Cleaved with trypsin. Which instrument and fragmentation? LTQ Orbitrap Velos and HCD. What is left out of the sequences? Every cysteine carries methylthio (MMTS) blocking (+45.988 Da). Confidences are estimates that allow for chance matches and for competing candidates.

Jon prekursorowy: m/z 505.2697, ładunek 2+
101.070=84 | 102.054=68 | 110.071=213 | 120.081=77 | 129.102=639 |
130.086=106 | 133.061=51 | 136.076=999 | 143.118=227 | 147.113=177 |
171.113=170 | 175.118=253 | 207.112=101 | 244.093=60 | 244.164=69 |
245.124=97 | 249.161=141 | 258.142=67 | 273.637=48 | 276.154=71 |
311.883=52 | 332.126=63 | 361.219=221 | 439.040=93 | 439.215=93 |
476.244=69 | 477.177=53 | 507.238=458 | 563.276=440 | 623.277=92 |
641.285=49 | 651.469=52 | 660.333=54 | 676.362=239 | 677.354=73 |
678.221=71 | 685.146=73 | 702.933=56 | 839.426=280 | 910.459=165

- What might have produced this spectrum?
  VAYISDVSR
Estimated confidence: 99%

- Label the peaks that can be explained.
  y(1) 175.118, y(3) 361.219, y(4) 476.244, y(5) 563.276, y(6) 676.362, y(7) 839.426, y(8) 910.459, b(2) 171.113, y(2)-17 245.124, a(2) 143.118, Y immonium 136.076